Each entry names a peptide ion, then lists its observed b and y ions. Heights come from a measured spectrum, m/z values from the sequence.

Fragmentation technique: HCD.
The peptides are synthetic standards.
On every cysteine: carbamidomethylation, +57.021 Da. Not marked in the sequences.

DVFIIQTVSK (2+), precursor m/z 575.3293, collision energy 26
147.113 3 y1
215.103 49 b2
234.145 10 y2
333.213 4 y3
338.205 2 y6 2+
362.171 60 b3
394.747 2 y7 2+
434.261 11 y4
468.282 31 y8 2+
475.255 17 b4
517.816 1 y9 2+
562.320 26 y5
588.339 3 b5
675.404 100 y6
716.398 1 b6
788.488 47 y7
817.445 1 b7
935.556 59 y8

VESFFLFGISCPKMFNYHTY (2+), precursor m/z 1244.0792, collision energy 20
420.188 51 y3
583.251 9 y4
610.287 10 b5
697.294 21 y5
723.371 27 b6
844.362 15 y6
870.440 24 b7
882.897 10 y14 2+
927.461 23 b8
939.439 17 y15 2+
975.403 18 y7
1012.974 13 y16 2+
1034.489 11 b17 2+
1086.508 7 y17 2+
1103.018 83 b18 2+
1127.577 17 b10
1130.024 31 y18 2+
1153.542 100 b19 2+
1200.551 53 y9
1360.581 26 y10
1447.613 68 y11
1560.697 12 y12
1617.719 51 y13
1764.787 31 y14

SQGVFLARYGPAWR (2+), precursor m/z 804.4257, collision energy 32
175.119 100 y1
216.098 48 b2
273.119 77 b3
361.198 7 y2
372.188 25 b4
488.759 3 y8 2+
519.256 3 b5
529.288 12 y4
586.310 27 y5
618.835 3 y10 2+
632.340 2 b6
668.370 4 y11 2+
696.880 8 y12 2+
749.373 32 y6
859.478 14 b8
1022.542 4 b9
1079.563 11 b10
1176.616 9 b11
1236.664 6 y10
1247.653 17 b12
1433.732 20 b13

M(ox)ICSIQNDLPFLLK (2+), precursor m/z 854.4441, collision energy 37
147.113 19 y1
260.197 23 y2
261.127 46 b2
373.281 24 y3
421.157 42 b3
508.189 5 b4
520.349 8 y4
617.402 100 y5
621.273 1 b5
730.486 23 y6
845.513 7 y7
959.556 14 y8
978.402 4 b8
1087.615 12 y9
1091.486 1 b9
1200.699 5 y10
1287.731 7 y11
1447.761 6 y12

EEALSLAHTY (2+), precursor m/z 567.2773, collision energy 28
182.081 4 y1
259.092 20 b2
283.129 4 y2
330.130 17 b3
346.174 1 y6 2+
402.716 4 y7 2+
420.188 17 y3
438.235 1 y8 2+
443.214 2 b4
491.225 19 y4
530.246 1 b5
604.309 25 y5
643.330 1 b6
691.341 100 y6
804.425 24 y7
851.426 1 b8
875.462 35 y8
952.473 1 b9
1004.505 2 y9

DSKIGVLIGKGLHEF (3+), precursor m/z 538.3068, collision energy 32
166.084 59 b3 2+
166.086 59 y1
203.066 8 b2
295.129 10 y2
300.671 2 b6 2+
331.161 11 b3
357.213 8 b7 2+
365.698 7 y6 2+
394.208 22 y7 2+
413.755 3 b8 2+
432.188 27 y3
444.245 25 b4
450.751 24 y8 2+
501.267 13 b5
507.293 18 y9 2+
545.272 4 y4
556.827 4 y10 2+
585.338 43 y11 2+
591.366 4 b12 2+
600.335 56 b6
602.293 32 y5
641.880 47 y12 2+
659.896 23 b13 2+
705.927 14 y13 2+
713.419 57 b7
724.417 7 b14 2+
730.388 12 y6
787.410 100 y7
826.503 7 b8
883.525 3 b9
900.494 34 y8
1013.578 8 y9

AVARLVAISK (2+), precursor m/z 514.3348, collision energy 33
147.113 36 y1
171.113 8 b2
234.145 72 y2
305.705 3 b6 2+
341.224 4 b7 2+
347.229 8 y3
398.251 6 b4
418.266 8 y4
429.282 2 y8 2+
441.282 2 b9 2+
478.816 2 y9 2+
511.335 7 b5
517.334 2 y5
610.404 18 b6
630.419 2 y6
681.441 100 b7
794.525 81 b8
857.557 9 y8
881.557 28 b9

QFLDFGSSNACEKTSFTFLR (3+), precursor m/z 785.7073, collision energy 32
175.119 35 y1
276.134 32 b2
288.203 5 y2
389.218 22 b3
435.271 11 y3
500.285 6 y8 2+
536.319 22 y4
644.821 16 y10 2+
680.340 17 y11 2+
683.388 15 y5
737.361 17 y12 2+
770.420 40 y6
780.877 29 y13 2+
824.393 35 y14 2+
852.904 100 y15 2+
871.467 67 y7
926.438 75 y16 2+
983.952 60 y17 2+
999.562 28 y8
1040.494 51 y18 2+
1128.605 12 y9
1288.635 23 y10
1359.673 10 y11

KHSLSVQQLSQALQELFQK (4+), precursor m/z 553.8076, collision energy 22
147.113 2 y1
266.161 1 b2
275.171 2 y2
341.198 1 b9 3+
370.208 1 b10 3+
390.722 2 b7 2+
396.716 8 y6 2+
412.895 2 b11 3+
422.240 8 y3
436.574 16 b12 3+
453.258 5 y7 2+
454.751 3 b8 2+
474.268 5 b13 3+
488.777 1 y8 2+
511.293 5 b9 2+
516.955 3 b14 3+
535.324 9 y4
553.309 28 b5
554.809 5 b10 2+
559.969 5 b15 3+
596.322 1 y10 2+
597.664 1 b16 3+
618.838 23 b11 2+
646.686 1 b17 3+
652.378 1 b6
652.864 1 y11 2+
654.357 100 b12 2+
664.366 22 y5
710.899 20 b13 2+
716.893 1 y12 2+
774.928 5 b14 2+
792.425 43 y6
839.450 8 b15 2+
895.992 5 b16 2+
905.509 6 y7
969.526 1 b17 2+
976.546 2 y8

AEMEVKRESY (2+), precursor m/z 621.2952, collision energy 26
201.087 33 b2
332.127 10 b3
391.214 5 y6 2+
455.735 5 y7 2+
461.170 14 b4
487.242 6 b8 2+
521.255 100 y8 2+
530.758 18 b9 2+
554.257 16 y4
560.238 9 b5
585.777 18 y9 2+
682.352 26 y5
781.420 31 y6
844.435 7 b7
910.463 30 y7
1041.503 31 y8